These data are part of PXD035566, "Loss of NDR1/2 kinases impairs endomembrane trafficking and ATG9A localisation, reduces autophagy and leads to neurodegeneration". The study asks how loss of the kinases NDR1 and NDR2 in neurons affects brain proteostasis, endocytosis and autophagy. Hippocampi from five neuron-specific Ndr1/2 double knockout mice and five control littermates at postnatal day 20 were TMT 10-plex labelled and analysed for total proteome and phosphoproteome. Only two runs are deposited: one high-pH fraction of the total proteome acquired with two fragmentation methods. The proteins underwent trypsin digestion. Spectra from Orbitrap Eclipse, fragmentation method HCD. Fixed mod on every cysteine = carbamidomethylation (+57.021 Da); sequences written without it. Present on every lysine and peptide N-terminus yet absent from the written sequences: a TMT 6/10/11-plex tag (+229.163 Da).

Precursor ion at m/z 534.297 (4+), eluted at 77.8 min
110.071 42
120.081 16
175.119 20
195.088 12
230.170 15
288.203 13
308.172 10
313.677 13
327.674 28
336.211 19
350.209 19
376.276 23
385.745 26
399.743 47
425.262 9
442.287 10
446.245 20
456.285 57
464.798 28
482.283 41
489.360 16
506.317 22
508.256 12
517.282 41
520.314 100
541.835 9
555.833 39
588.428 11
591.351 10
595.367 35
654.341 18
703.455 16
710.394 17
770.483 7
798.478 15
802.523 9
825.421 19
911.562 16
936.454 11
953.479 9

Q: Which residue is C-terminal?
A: R, arginine.

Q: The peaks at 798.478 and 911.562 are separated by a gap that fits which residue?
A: The residue mass of leucine or isoleucine (L/I) is 113.084, which matches the gap of 113.084.

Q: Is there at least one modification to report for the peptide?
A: No, none.

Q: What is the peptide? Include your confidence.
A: RQNAVLQAAQDDLGHLR, 99%

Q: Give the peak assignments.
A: 175.119 (y1); 288.203 (y2); 425.262 (y3); 482.283 (y4); 595.367 (y5); 710.394 (y6); 825.421 (y7); 953.479 (y8); 350.209 (b4 2+); 798.478 (b5); 399.743 (b5 2+); 911.562 (b6); 456.285 (b6 2+); 520.314 (b7 2+); 555.833 (b8 2+); 591.351 (b9 2+); 936.454 (y8-NH3); 770.483 (a5); 195.088 (GH internal); 308.172 (LGH internal); 110.071 (immonium H); 230.170 (whole tag)
Probable co-eluting peptide: TDAHFVDVIK/3 at m/z 534.98, with 376.276 (y1); 446.245 (b2); 489.360 (y2); 517.282 (b3); 588.428 (y3); 654.341 (b4); 703.455 (y4); 802.523 (y5)